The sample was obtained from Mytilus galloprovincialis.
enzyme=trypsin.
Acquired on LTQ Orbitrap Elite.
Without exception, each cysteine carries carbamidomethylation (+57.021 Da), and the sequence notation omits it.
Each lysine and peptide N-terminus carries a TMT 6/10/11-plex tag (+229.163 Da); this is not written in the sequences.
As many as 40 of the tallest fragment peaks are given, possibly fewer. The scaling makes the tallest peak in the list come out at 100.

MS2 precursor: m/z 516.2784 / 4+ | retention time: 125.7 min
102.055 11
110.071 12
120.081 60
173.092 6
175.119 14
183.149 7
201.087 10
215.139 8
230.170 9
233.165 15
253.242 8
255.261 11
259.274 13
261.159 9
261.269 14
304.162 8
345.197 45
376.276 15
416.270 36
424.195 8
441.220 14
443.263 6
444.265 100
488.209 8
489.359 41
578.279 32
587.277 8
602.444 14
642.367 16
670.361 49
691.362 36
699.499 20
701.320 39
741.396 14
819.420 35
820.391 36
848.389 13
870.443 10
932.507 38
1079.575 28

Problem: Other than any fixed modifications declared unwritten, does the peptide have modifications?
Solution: The answer is no.

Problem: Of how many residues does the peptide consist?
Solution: 15 residues.

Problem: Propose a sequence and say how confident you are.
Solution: DVPEAEIFLQLHHER - very strong, 99%

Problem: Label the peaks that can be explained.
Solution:
Imm-E: 102.055
Imm-H: 110.071
Imm-F: 120.081
EA-CO internal: 173.092
y(1): 175.119
EA internal: 201.087
tag ion: 230.170
IF-CO internal: 233.165
IF internal: 261.159
y(2): 304.162
b(1): 345.197
a(2): 416.270
y(3)-NH3: 424.195
y(3): 441.220
b(2): 444.265
y(4): 578.279
a(4): 642.367
b(4): 670.361
y(5): 691.362
b(5): 741.396
y(6): 819.420
b(6): 870.443
y(7): 932.507
y(8): 1079.575

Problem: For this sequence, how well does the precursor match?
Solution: The theoretical m/z is 516.2784, which gives an error of -0.1 ppm.

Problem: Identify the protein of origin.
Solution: Spectrin beta (MGAL_10B013997, A0A8B6ERW8), residues 740 to 754.

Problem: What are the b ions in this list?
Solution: b1, b2, b4, b5 and b6.

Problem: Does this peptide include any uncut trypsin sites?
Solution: Count: 0.